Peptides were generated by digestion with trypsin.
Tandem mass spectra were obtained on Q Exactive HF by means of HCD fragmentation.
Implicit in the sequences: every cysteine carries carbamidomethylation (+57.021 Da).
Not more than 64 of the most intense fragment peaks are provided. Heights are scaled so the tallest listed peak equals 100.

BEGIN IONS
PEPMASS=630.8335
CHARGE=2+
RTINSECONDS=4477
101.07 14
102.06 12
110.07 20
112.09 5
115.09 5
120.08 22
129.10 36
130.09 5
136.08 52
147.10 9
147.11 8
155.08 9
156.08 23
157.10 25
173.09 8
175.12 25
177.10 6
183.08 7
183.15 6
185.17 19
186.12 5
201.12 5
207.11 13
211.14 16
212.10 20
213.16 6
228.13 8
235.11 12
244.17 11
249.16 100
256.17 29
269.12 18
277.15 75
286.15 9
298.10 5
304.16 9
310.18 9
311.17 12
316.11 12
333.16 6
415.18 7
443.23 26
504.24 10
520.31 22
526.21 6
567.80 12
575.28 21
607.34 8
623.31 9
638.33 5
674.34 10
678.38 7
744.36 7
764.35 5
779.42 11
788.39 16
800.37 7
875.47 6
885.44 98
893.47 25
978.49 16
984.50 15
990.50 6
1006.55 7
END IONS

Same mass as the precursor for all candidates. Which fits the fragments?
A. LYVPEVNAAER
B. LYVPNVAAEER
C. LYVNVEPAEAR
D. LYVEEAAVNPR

Answer B: LYVPNVAAEER. Matched b and y ions per candidate: 7 for A, 10 for B, 5 for C and 6 for D.

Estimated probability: 0.99
Peak identities: 249.16 -> a2, 885.44 -> y8, 277.15 -> b2, 136.08 -> Y immonium, 443.23 -> y8++, 175.12 -> y1, 575.28 -> y5, 212.10 -> PN internal, 788.39 -> y7, 984.50 -> y9, 311.17 -> VPN internal, 102.06 -> E immonium, 674.34 -> y6, 504.24 -> y4, 304.16 -> y2, 286.15 -> y2-H2O, 112.09 -> R-NH3 immonium